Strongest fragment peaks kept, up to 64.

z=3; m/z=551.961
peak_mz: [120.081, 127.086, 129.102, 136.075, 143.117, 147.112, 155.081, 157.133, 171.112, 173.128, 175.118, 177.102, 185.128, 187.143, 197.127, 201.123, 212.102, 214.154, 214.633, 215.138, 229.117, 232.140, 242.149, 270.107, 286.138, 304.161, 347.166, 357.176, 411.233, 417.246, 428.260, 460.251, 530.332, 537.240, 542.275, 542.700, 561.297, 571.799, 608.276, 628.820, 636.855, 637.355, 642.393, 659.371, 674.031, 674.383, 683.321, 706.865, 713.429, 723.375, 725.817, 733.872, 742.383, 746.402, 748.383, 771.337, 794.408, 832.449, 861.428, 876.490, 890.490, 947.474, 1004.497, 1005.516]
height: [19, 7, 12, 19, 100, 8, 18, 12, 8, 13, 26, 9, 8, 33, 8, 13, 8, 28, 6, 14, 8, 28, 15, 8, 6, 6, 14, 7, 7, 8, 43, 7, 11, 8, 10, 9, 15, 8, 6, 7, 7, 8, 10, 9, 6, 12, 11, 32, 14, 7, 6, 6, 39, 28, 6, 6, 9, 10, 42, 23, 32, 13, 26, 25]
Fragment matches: 127.086 -> int PG-CO; 136.075 -> immonium Y; 143.117 -> a1; 155.081 -> int PG; 171.112 -> b1; 175.118 -> y1; 187.143 -> int TI-CO; 197.127 -> int TI-H2O; 214.154 -> a2; 214.633 -> y4²⁺; 215.138 -> int TI; 242.149 -> b2; 411.233 -> y4-NH3; 428.260 -> y4; 571.799 -> y10²⁺; 628.820 -> y11²⁺; 642.393 -> y6; 706.865 -> y13²⁺; 713.429 -> y7; 733.872 -> y14-NH3²⁺; 742.383 -> y14²⁺; 876.490 -> y8
Assignment: [Carbamidomethyl]-IAGVNHEYATIPGVR (more likely than not)
Precursor neutral mass: 1652.861 Da

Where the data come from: Protease for the digest: trypsin. Spectra from Q Exactive, fragmentation method HCD.